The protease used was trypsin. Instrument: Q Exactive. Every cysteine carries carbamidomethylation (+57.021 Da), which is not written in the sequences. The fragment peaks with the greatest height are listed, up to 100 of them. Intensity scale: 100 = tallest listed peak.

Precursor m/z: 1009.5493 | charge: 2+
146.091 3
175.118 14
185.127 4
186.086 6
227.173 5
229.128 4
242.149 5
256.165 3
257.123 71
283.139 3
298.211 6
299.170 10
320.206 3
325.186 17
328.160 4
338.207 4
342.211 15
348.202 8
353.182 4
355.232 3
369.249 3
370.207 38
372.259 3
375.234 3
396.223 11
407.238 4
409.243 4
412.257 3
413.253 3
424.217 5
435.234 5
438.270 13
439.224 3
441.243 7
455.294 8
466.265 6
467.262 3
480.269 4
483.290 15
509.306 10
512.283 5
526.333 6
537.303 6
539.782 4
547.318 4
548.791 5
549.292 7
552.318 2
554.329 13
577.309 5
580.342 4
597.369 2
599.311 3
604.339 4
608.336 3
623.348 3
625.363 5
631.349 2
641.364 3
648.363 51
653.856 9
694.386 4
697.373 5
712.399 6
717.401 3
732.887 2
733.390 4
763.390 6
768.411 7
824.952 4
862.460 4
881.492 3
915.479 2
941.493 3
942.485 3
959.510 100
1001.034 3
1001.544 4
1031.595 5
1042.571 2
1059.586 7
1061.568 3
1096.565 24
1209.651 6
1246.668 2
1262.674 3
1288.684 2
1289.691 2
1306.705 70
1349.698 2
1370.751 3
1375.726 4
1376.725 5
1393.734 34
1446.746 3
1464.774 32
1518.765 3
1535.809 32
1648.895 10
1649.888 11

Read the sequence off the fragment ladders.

Taking the precursor at m/z 1009.5493 with its charge of 2+, we get a neutral mass of 2017.084 Da.

From the C-terminus, the y series, with water plus one proton (19.018) as its origin:
y1 175.118: +156.100 = R
y3 375.234: +200.116 = possibly L/I + S, or T + V (order not shown)
y5 547.318: +172.084 = possibly A + T (order not shown)
y6 648.363: +101.045 = T
y7 763.390: +115.027 = D
y8 862.460: +99.070 = V
y9 959.510: +97.050 = P
y10 1096.565: +137.055 = H
y11 1209.651: +113.086 = L/I
y12 1306.705: +97.054 = P
y13 1393.734: +87.029 = S
y14 1464.774: +71.040 = A
y15 1535.809: +71.035 = A
y16 1648.895: +113.086 = L/I
Last y ion to whole peptide (MH+): 369.20 = a gap (residues unknown)

In the b series, reading runs from the N-terminus and begins at a proton (1.007):
b? 257.123: +256.116 = a gap consistent with Q + Q
b? 370.207: +113.084 = L/I
b? 483.290: +113.083 = L/I
b? 554.329: +71.039 = A
b? 625.363: +71.034 = A
b? 712.399: +87.036 = S
b? 1059.586: +347.187 = a gap (residues unknown)

From these steps alone: [256.116]LLAASPLHPVDT[172.084][200.116]R. Any L could be I.

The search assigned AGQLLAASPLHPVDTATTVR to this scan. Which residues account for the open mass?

AGQ accounts for the 256.116 gap (calc. 256.117).
AT accounts for the 172.084 gap (calc. 172.085).
TV accounts for the 200.116 gap (calc. 200.116).
The whole peptide comes to 2017.096 Da, against 2017.084 measured.

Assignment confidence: 99%
Fragment ions:
- 959.510: y9
- 257.123: b3
- 1306.705: y12
- 648.363: y6
- 370.207: b4
- 1393.734: y13
- 1464.774: y14
- 1535.809: y15
- 1096.565: y10
- 342.211: a4
- 483.290: b5
- 175.118: y1
- 554.329: b6
- 1649.888: y16 iso1
- 299.170: int GQL
- 1648.895: y16
- 653.856: y12++
- 455.294: a5
- 348.202: int PLH
- 1059.586: b11
- 549.292: y10++ iso1
- 768.411: y15++
- 712.399: b8
- 466.265: b5-NH3
- 763.390: y7
- 537.303: b6-NH3
- 298.211: int LLA
- 186.086: int GQ
- 1209.651: y11
- 526.333: a6
- 548.791: y10++
- 435.234: int SPLH
- 242.149: int QL
- 625.363: b7
- 1031.595: a11
- 227.173: int LL
- 697.373: y13++
- 1376.725: y13-H2O iso1
- 229.128: a3
- 185.127: int LA
- 1375.726: y13-H2O
- 694.386: b8-H2O
- 353.182: b4-NH3
- 1001.544: prec-NH3++ iso1
- 862.460: y8
- 733.390: y14++ iso1
- 539.782: y10-H2O++
- 824.952: y16++
- 547.318: y5
- 881.492: y17++
- 942.485: y9-NH3
- 608.336: b7-NH3
- 369.249: int LLAA
- 355.232: int QLL
- 375.234: y3
- 941.493: y9-H2O
- 256.165: int LAA
- 1001.034: prec-NH3++
- 1289.691: y12-H2O iso1
- 732.887: y14++
- 1042.571: b11-NH3
- 1288.684: y12-H2O
- 597.369: a7